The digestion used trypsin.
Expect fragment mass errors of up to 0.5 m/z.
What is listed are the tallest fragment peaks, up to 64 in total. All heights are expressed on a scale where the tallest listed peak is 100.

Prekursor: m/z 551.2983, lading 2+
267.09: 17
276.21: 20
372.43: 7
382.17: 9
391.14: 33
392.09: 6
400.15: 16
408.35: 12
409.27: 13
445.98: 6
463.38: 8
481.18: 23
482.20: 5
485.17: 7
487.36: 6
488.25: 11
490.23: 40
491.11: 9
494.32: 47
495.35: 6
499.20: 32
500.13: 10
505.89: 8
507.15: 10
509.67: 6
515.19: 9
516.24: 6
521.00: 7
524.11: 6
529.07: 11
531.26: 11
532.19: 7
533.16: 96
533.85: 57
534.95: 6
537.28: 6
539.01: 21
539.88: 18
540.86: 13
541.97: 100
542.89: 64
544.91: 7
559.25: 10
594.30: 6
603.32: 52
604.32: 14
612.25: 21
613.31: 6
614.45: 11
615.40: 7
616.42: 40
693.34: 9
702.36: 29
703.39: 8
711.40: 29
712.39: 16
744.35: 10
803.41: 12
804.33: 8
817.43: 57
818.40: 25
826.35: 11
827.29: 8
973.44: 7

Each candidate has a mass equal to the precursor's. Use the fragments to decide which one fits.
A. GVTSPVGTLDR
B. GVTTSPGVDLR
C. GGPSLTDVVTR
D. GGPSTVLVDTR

(D)
b and y ions with a match: 1 for A, 4 for B, 5 for C and 13 for D.

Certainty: 99%
Fragment ions: 276.21 = y2; 382.17 = b5-18; 391.14 = y3; 392.09 = y3 M+1; 400.15 = b5; 481.18 = b6-18; 490.23 = y4; 491.11 = y4 M+1; 494.32 = y9(2+); 499.20 = b6; 500.13 = b6 M+1; 541.97 = p-18(2+); 594.30 = b7-18; 603.32 = y5; 604.32 = y5 M+1; 612.25 = b7; 613.31 = b7 M+1; 693.34 = b8-18; 702.36 = y6; 703.39 = y6 M+1; 711.40 = b8; 712.39 = b8 M+1; 803.41 = y7; 804.33 = y7 M+1; 826.35 = b9